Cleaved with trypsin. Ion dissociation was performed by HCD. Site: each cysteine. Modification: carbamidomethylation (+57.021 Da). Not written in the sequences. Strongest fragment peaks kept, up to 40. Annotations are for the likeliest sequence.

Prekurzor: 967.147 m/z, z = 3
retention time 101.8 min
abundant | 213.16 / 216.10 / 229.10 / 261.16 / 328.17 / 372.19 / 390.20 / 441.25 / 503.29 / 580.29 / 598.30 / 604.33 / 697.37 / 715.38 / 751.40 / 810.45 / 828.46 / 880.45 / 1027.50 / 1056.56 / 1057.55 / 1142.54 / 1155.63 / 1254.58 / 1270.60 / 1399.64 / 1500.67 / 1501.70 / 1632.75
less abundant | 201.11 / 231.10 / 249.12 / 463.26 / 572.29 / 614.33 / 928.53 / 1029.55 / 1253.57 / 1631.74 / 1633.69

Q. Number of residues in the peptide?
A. Peptide length = 24 residues.

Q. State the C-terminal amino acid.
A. That is lysine (K).

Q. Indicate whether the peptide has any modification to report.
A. The answer is no.

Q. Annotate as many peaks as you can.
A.
201.11  internal PM-CO
213.16  b2
216.10  internal SQ
229.10  internal PM
231.10  internal TE
249.12  internal FT
261.16  y2
328.17  internal PMV
372.19  y3-H2O
390.20  y3
441.25  internal LPMV
503.29  y4
572.29  internal PMVLM
604.33  y5
614.33  b5
697.37  b6-H2O
715.38  b6
751.40  y6
810.45  b7-H2O
828.46  b7
880.45  y7
1027.50  y8
1056.56  b9
1142.54  y9
1155.63  b10
1253.57  y10-NH3
1254.58  y10-NH3 isotope
1270.60  y10
1399.64  y11
1500.67  y12
1631.74  y13
1632.75  y13 isotope

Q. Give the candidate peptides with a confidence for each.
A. VLSQWTLPMVLMTEQDFEFTLENK
Certainty: confident, 99%